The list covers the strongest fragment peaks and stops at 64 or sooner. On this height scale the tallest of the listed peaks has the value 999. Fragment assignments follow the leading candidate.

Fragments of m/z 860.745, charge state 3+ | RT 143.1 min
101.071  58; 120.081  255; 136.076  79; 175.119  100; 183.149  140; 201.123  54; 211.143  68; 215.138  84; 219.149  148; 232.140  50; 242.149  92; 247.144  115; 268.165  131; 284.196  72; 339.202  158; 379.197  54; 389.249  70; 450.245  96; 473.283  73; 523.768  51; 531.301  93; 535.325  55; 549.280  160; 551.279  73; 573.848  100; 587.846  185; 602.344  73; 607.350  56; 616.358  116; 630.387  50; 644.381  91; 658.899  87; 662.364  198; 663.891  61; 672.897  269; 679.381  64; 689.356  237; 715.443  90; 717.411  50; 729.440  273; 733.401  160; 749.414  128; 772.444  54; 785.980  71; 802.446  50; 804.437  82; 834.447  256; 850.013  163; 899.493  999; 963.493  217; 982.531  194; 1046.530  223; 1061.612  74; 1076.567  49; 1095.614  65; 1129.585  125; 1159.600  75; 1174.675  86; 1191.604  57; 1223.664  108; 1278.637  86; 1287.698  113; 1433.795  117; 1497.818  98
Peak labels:
175.119 y1 +R
389.249 y3 +TI
549.280 y4 +C(+57.02)
662.364 y5 +L
733.401 y6 +A
834.447 y7 +T
963.493 y8 +E
1076.567 y9 +L
1191.604 y10 +D
1278.637 y11 +S
215.138 b2 +IT
120.081 imm. F
Peptide: ITDFSFSDFELSDLETALC(+57.02)TIR
Probability: 0.99
Modifications: carbamidomethylation on C19
Elemental formula: C114H174N26O40S
Theoretical neutral mass: 2579.2101 Da
Explained intensity: 21%
Bonds covered: 11 of 21
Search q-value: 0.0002
Source protein: cGMP-specific 3',5'-cyclic phosphodiesterase (Pde5a, Q8CG03)
Protein positions: 546-567
Precursor neutral mass: 2579.213 Da
Order not shown by the fragments: I1-T2, D3-L11, T20-I21
Likely co-fragmented peptide: VFPPNLEKPTLAIIGLIQPLGAIM(+15.99)PISELQGR/4 at m/z 861.24, with y2 232.140, b2 247.144, y4 473.283, y6 689.356, y8 899.493, y9 1046.530

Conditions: Taxonomy: Mus musculus. Recorded for this sample: genotype: wild type; material: bladder; extract: integral membrane fraction (carbonate-extracted); time: adult. Proteins were subjected to digestion with trypsin.